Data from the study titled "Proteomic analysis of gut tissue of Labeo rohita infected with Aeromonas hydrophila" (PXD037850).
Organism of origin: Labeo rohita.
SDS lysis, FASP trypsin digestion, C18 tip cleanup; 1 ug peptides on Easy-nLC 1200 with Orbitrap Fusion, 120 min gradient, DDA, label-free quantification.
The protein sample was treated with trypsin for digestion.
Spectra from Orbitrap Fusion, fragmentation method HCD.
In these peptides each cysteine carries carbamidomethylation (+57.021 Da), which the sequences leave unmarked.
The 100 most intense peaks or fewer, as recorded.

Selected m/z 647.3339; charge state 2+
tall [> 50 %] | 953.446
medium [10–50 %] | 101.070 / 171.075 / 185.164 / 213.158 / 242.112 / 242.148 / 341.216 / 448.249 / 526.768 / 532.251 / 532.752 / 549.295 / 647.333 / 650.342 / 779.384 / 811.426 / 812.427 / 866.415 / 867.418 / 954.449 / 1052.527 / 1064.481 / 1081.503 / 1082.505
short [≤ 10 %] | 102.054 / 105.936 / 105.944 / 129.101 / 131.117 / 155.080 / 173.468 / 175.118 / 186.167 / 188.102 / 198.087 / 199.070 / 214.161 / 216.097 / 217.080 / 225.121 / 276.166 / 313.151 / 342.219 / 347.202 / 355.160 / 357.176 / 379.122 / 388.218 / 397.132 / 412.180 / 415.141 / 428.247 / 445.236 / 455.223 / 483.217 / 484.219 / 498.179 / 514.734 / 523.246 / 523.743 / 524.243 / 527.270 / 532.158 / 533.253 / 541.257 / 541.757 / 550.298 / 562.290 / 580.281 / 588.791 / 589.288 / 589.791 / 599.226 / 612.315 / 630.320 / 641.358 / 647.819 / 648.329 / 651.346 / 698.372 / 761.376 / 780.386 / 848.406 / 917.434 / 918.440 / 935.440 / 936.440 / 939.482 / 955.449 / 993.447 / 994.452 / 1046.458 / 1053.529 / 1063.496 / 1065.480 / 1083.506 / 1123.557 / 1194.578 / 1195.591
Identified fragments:
175.118,y1
276.166,y2
347.202,y3
448.249,y4
549.295,y5
650.342,y6
779.384,y7
866.415,y8
953.446,y9
1081.503,y10
541.257,y10++
1194.578,y11
213.158,b2
341.216,b3
428.247,b4
761.376,y7-H2O
848.406,y8-H2O
935.440,y9-H2O
1063.496,y10-H2O
1064.481,y10-NH3
532.251,y10-H2O++
588.791,y11-H2O++
589.288,y11-NH3++
185.164,a2
647.333,precursor++
188.102,internal-QS-CO
198.087,internal-QS-H2O
199.070,internal-SE-H2O
216.097,internal-QS
217.080,internal-SE
242.148,internal-LQ
101.070,immonium Q
102.054,immonium E
186.167,a2 isotope
214.161,b2 isotope
342.219,b3 isotope
532.752,y10-H2O++ isotope
533.253,y10-H2O++ 2nd isotope
541.757,y10++ isotope
550.298,y5 isotope
589.791,y11-NH3++ isotope
651.346,y6 isotope
780.386,y7 isotope
867.418,y8 isotope
936.440,y9-H2O isotope
954.449,y9 isotope
955.449,y9 2nd isotope
1065.480,y10-NH3 isotope
1082.505,y10 isotope
1083.506,y10 2nd isotope
1195.591,y11 isotope
Candidate: VLQSSETTTATR
Reliability: 99%
Modifications: none
Chemical formula: C52H92N16O22
Theoretical neutral mass: 1292.6572 Da
Share of listed intensity explained: 74%
Bond coverage: 11 of 11
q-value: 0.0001
Observed mass: 1292.653 Da